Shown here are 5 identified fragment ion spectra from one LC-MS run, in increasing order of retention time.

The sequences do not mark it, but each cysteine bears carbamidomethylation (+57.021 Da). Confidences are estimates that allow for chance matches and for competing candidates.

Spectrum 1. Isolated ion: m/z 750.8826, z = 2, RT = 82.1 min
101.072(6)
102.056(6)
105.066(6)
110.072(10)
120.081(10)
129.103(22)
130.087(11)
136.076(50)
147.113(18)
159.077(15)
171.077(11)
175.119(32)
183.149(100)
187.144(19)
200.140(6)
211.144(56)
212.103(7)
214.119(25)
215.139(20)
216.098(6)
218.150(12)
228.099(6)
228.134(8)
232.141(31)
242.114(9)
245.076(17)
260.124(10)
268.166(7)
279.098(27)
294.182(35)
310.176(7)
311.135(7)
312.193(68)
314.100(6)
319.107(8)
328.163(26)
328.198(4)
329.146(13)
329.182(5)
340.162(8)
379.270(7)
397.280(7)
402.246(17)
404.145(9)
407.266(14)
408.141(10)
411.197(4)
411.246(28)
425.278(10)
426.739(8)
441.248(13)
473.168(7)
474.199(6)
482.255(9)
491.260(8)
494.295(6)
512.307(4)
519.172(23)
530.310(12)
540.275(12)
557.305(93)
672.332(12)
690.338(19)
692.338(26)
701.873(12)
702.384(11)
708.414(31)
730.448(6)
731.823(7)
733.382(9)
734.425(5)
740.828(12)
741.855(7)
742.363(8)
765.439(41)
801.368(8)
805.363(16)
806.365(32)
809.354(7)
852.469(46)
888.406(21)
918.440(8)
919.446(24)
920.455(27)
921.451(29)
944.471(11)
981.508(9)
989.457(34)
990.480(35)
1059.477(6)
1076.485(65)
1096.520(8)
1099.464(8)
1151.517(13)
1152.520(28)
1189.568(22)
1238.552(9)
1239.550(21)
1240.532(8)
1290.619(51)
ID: PITISTSEDPNQAK
Certainty: firm
PTMs: none; Molecular formula: C63H105N17O25; Monoisotopic mass: 1499.7468 Da; Residues the ladder does not order: P1-I2, P10-Q12
Assignments:
mz,ion
147.113,y1
218.150,y2
557.305,y5
672.332,y6
801.368,y7
888.406,y8
989.457,y9
1076.485,y10
1189.568,y11
1290.619,y12
211.144,b2
312.193,b3
425.278,b4
512.307,b5
129.103,y1-H2O
130.087,y1-NH3
200.140,y2-H2O
328.198,y3-H2O
329.182,y3-NH3
540.275,y5-NH3
294.182,b3-H2O
407.266,b4-H2O
494.295,b5-H2O
183.149,a2
397.280,a4
742.363,p-NH3^2
340.162,PNQ internal
411.197,PNQA internal
101.072,imm Q
102.056,imm E

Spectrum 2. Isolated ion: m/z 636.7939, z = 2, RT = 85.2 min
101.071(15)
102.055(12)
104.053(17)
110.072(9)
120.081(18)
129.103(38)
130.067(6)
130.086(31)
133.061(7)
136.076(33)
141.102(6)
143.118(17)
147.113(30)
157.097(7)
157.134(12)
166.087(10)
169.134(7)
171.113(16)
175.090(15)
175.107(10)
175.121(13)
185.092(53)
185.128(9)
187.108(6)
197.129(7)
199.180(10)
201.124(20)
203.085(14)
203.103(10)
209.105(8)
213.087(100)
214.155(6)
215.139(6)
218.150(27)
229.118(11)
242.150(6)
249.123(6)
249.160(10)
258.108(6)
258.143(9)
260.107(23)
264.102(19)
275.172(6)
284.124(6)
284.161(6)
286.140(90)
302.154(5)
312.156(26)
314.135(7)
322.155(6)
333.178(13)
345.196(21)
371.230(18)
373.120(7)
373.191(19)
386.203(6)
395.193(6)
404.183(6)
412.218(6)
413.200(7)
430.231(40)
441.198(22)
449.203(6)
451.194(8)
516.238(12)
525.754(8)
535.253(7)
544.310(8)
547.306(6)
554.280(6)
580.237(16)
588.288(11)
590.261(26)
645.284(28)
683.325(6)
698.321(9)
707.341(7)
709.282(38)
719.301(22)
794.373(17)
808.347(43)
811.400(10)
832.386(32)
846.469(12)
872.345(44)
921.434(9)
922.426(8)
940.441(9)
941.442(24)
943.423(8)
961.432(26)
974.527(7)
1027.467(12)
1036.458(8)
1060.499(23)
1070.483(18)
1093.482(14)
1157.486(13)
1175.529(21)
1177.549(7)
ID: PDVELECPDAK
Certainty: firm
PTMs: only the fixed ones; Molecular formula: C53H85N13O21S; Monoisotopic mass: 1271.5704 Da; Residues the ladder does not order: none
Assignments:
mz,ion
147.113,y1
218.150,y2
333.178,y3
430.231,y4
590.261,y5
719.301,y6
832.386,y7
961.432,y8
1060.499,y9
1175.529,y10
213.087,b2
312.156,b3
441.198,b4
554.280,b5
683.325,b6
129.103,y1-H2O
130.086,y1-NH3
201.124,y2-NH3
412.218,y4-H2O
413.200,y4-NH3
943.423,y8-H2O
185.092,a2
284.161,a3
284.124,PDA internal
373.120,CPD internal
102.055,imm E

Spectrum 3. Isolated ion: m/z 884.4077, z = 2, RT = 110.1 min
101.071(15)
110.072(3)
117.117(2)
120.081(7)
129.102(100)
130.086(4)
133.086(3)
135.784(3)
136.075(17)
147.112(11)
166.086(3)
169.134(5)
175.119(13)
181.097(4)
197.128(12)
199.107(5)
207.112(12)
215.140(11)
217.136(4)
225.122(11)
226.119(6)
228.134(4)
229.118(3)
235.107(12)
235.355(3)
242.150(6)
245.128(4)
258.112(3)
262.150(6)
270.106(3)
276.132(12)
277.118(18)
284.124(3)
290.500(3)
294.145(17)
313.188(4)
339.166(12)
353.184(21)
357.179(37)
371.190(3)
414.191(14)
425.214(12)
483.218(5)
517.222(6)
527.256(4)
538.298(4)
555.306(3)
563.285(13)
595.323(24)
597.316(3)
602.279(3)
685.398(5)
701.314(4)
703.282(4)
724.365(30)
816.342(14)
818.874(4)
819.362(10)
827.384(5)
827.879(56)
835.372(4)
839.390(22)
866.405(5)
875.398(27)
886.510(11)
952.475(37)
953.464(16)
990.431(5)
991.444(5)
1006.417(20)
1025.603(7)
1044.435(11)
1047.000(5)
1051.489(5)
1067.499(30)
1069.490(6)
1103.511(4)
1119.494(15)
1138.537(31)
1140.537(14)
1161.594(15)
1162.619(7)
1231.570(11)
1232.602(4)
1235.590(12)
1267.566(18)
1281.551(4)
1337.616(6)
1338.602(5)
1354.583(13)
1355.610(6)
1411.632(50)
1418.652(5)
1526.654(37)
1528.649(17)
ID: [+43.0058]-AKNGSEADIDEGLYSR
Certainty: good
PTMs: carbamylation on the N-terminus; Molecular formula: C72H114N22O30; Monoisotopic mass: 1766.8071 Da; Residues the ladder does not order: K2-N3, G4-S5
Assignments:
mz,ion
175.119,y1
262.150,y2
425.214,y3
538.298,y4
595.323,y5
724.365,y6
839.390,y7
952.475,y8
1067.499,y9
1138.537,y10
1267.566,y11
1411.632,y13
827.384,y15^2
701.314,b7
816.342,b8
818.874,y15-NH3^2
226.119,b2-NH3
875.398,p-H2O^2
136.075,imm Y

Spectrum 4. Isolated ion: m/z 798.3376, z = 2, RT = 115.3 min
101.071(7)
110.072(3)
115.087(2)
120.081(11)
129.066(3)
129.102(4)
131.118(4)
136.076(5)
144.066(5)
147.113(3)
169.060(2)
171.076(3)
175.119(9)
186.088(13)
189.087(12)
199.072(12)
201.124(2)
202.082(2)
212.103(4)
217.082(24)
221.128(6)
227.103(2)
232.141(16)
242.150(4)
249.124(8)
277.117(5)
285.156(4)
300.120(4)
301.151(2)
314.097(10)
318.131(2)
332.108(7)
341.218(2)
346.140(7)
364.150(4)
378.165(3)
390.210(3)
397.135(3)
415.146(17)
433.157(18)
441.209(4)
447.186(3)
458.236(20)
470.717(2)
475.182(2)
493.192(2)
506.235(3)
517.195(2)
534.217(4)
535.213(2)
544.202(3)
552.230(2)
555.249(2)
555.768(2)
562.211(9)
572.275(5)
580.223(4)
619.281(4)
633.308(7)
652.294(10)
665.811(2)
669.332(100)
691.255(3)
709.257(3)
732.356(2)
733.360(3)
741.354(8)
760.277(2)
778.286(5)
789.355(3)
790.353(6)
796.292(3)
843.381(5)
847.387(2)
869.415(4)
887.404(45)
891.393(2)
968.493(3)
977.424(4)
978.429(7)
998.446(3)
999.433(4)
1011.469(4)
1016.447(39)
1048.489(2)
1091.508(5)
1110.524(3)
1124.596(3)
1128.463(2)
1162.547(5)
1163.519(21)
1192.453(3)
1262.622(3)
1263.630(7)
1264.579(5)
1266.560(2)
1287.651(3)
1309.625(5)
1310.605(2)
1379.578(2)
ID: N[+0.9840]TDTFESMPNPEGR
Certainty: firm
PTMs: deamidation on N1; Molecular formula: C65H98N18O27S; Monoisotopic mass: 1594.6570 Da; Residues the ladder does not order: N1-T2, P11-E12
Assignments:
mz,ion
175.119,y1
232.141,y2
458.236,y4
572.275,y5
669.332,y6
887.404,y8
1016.447,y9
1163.519,y10
1264.579,y11
1379.578,y12
217.082,b2
332.108,b3
433.157,b4
580.223,b5
796.292,b7
441.209,y4-NH3
555.249,y5-NH3
998.446,y9-H2O
999.433,y9-NH3
199.072,b2-H2O
314.097,b3-H2O
415.146,b4-H2O
562.211,b5-H2O
691.255,b6-H2O
778.286,b7-H2O
189.087,a2
552.230,a5
212.103,PN internal
221.128,TF-CO internal
227.103,PE internal
249.124,TF internal
277.117,FE internal
300.120,TDT-H2O internal
318.131,TDT internal
346.140,DTF-H2O internal
364.150,DTF internal
378.165,TFE internal
493.192,DTFE internal
120.081,imm F

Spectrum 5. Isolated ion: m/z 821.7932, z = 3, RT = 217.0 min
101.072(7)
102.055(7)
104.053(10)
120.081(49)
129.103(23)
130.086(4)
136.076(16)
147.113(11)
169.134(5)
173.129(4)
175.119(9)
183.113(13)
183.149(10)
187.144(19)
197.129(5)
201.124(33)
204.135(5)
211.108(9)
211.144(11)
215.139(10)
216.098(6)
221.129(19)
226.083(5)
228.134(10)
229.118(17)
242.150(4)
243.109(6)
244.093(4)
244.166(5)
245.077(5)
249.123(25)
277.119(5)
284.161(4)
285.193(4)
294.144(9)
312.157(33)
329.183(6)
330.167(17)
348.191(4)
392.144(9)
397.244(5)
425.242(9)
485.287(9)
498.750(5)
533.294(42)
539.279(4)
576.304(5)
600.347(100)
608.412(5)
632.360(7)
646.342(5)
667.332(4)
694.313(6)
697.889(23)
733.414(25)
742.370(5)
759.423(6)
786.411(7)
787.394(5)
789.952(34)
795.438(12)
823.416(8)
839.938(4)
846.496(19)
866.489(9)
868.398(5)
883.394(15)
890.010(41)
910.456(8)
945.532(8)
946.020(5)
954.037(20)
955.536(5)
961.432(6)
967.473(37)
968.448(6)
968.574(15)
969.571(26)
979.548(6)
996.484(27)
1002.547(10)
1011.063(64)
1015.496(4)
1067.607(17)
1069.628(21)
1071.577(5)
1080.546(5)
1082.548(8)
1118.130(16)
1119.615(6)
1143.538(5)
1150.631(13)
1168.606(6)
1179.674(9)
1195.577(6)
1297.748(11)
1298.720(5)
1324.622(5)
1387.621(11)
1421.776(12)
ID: Q[+0.9840]VTINKSLLAPLNVELDPEIQK
Certainty: good
PTMs: deamidation on Q1; Molecular formula: C110H187N27O36; Monoisotopic mass: 2462.3632 Da; Residues the ladder does not order: Q1-V2, L9-A10, P11-Q21
Assignments:
mz,ion
147.113,y1
697.889,y12^2
789.952,y14^2
846.496,y15^2
890.010,y16^2
954.037,y17^2
1011.063,y18^2
1067.607,y19^2
1118.130,y20^2
229.118,b2
330.167,b3
1069.628,b10
129.103,y1-H2O
130.086,y1-NH3
945.532,y17-NH3^2
1002.547,y18-NH3^2
211.108,b2-H2O
312.157,b3-H2O
425.242,b4-H2O
539.279,b5-H2O
1150.631,b21-NH3^2
102.055,a1
201.124,a2
329.183,TIN internal
101.072,imm Q

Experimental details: Sampled organism(s): Homo sapiens. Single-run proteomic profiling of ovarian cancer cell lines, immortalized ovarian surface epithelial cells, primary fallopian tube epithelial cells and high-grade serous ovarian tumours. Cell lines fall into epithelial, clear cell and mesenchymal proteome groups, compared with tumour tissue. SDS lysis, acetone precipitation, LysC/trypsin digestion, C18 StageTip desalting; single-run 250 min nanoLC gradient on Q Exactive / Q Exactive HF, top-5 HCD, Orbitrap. Sample conditions: material: cell line; strain: SKOV3IP1. Fragmentation by HCD.